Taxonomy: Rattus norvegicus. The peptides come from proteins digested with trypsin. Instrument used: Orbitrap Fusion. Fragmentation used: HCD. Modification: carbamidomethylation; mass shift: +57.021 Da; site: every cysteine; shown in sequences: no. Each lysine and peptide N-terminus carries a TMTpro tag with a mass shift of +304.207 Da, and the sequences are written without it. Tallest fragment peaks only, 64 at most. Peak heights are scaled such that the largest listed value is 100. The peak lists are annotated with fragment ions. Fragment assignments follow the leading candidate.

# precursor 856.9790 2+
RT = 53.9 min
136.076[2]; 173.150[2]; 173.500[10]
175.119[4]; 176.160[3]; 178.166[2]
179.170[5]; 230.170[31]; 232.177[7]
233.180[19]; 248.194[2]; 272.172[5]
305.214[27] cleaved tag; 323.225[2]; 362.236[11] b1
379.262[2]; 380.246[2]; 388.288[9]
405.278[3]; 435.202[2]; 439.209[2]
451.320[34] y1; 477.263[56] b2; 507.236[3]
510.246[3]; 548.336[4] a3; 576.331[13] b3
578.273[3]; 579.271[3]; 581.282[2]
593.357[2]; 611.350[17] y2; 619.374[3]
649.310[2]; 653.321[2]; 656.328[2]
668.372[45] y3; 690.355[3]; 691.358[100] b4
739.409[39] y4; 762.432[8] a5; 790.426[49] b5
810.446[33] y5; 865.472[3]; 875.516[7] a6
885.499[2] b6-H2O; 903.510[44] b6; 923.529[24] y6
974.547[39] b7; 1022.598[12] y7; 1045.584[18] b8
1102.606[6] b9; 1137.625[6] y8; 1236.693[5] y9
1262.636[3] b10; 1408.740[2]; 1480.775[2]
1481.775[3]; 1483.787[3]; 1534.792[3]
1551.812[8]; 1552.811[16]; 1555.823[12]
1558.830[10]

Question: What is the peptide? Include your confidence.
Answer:
1. GDVDVLAAGCK	99%

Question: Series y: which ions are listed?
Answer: y1, y2, y3, y4, y5, y6, y7, y8 and y9.

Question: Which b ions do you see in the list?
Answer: b1, b2, b3, b4, b5, b6, b7, b8, b9 and b10.

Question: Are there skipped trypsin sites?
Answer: Zero missed sites.